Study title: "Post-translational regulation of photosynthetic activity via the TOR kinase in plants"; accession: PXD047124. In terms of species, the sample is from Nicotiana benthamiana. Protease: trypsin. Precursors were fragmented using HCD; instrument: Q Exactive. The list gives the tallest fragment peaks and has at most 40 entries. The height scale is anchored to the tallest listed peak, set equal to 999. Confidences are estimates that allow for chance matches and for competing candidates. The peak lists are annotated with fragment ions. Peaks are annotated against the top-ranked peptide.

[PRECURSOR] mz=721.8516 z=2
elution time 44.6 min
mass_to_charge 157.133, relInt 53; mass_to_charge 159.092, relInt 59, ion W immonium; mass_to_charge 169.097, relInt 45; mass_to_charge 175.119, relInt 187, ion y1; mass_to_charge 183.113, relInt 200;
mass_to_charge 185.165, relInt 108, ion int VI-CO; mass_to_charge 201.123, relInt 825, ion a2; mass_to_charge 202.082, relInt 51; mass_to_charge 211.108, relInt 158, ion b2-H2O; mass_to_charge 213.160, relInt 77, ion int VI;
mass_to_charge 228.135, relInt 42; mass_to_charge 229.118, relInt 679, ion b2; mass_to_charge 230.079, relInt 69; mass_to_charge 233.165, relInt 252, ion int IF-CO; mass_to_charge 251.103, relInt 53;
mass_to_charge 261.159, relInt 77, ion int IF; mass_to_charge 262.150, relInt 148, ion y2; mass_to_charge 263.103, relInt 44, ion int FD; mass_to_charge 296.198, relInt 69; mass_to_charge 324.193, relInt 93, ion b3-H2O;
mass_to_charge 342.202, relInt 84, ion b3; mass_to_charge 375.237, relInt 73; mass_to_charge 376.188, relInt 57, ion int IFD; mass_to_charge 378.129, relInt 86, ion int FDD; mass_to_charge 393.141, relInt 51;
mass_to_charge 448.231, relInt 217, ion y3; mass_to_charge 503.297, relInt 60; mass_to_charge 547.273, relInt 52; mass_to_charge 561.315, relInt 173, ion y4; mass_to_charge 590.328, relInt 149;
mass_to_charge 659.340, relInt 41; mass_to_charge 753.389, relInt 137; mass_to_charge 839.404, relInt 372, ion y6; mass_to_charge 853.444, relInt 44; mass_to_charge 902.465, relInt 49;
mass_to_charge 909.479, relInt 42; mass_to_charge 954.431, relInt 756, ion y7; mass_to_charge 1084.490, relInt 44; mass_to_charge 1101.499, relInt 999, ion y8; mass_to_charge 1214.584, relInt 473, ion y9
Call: EVIFDDYLWSR (prob. 99%)
Mods: none
Elemental formula: C68H95N15O20
Theoretical neutral mass: 1441.6878 Da
Explained intensity: 82%
Measured neutral mass: 1441.689 Da